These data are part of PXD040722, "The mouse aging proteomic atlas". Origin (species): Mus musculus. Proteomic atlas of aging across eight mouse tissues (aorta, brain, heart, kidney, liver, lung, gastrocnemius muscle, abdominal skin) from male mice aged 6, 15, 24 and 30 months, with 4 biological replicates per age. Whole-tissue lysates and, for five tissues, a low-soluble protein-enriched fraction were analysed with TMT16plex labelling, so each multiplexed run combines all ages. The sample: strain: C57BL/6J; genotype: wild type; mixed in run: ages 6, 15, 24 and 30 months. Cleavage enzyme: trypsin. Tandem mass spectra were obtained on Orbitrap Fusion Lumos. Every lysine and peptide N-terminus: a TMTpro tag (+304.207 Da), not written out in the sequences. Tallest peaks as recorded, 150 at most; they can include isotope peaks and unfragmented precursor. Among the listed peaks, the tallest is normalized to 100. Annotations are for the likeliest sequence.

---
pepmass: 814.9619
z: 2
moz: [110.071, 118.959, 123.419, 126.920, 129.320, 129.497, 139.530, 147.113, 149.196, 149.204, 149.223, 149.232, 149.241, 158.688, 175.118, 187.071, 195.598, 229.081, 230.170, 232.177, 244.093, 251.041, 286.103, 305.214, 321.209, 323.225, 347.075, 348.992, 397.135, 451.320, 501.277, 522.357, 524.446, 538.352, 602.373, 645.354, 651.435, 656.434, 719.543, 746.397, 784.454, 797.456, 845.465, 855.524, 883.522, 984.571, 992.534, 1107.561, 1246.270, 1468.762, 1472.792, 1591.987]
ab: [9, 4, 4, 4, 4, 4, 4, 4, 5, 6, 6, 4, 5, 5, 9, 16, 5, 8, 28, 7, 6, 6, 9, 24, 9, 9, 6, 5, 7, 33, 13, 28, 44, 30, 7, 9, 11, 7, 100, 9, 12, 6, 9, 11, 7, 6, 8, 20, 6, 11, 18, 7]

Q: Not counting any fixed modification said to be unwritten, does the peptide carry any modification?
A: None to report.

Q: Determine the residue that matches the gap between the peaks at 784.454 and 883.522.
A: Gap 99.068: valine (V), residue mass 99.068.

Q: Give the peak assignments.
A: 305.21 = whole tag | 451.32 = y1 | 522.36 = y2 | 645.35 = b3 | 746.40 = b4 | 784.45 = y4 | 845.47 = b5 | 883.52 = y5 | 984.57 = y6 | 992.53 = b6 | 1107.56 = b7

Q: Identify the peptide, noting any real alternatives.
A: PENTVFDAK
Certainty: very high

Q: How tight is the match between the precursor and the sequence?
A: The calculated value is m/z 814.9606, and the resulting error is +1.6 ppm.

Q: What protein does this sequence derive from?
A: Endoplasmic reticulum chaperone BiP (Hspa5, P20029), residues 89 to 97.

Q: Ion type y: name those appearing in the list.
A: y1, y2, y4, y5 and y6.